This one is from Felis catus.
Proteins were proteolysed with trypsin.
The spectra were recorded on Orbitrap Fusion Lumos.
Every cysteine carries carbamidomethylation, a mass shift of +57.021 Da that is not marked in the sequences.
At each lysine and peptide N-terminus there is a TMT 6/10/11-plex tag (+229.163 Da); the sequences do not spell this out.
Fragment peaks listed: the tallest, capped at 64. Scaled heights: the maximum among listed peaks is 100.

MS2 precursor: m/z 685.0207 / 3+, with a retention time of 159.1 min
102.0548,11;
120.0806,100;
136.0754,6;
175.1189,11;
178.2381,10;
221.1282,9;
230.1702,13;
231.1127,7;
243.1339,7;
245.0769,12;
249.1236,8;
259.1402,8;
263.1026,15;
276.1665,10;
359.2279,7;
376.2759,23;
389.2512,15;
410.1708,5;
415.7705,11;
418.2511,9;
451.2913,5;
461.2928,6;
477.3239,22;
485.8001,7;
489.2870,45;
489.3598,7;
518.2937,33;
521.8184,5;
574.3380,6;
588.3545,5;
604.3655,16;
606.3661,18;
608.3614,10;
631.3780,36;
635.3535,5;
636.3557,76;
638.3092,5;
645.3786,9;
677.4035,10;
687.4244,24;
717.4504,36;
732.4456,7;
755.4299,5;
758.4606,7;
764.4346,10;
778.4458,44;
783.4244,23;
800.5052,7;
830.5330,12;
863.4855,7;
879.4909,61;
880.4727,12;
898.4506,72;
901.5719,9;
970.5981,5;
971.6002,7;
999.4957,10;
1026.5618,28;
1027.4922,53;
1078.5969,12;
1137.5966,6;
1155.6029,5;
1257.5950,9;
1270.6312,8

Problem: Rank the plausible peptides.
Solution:
1) STAFFDEFTFLELTR [almost certain]

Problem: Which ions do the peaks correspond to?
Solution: 102.0548 (imm(E)), 120.0806 (imm(F)), 175.1189 (y1), 221.1282 (FT-CO internal), 230.1702 (cleaved tag), 231.1127 (FT-H2O internal), 243.1339 (LE internal), 245.0769 (DE internal), 249.1236 (FT internal), 259.1402 (y2-NH3), 263.1026 (FD internal), 276.1665 (y2), 389.2512 (y3), 410.1708 (FFD internal), 418.2511 (b2), 461.2928 (a3), 489.2870 (b3), 518.2937 (y4), 608.3614 (a4), 631.3780 (y5), 636.3557 (b4), 755.4299 (a5), 778.4458 (y6), 783.4244 (b5), 879.4909 (y7), 898.4506 (b6), 999.4957 (a7), 1026.5618 (y8), 1027.4922 (b7), 1137.5966 (y9-H2O), 1155.6029 (y9), 1257.5950 (b9-H2O), 1270.6312 (y10)

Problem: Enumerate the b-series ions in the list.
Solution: b2, b3, b4, b5, b6 and b7.

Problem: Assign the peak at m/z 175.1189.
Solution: m/z: 175.1189 | Ion: y1 | Description: the last residue (R), charge 1+

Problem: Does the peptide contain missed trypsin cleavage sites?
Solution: No, none.

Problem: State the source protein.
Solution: Pantetheinase (VNN1, A0ABI7XC02), residues 374 to 388.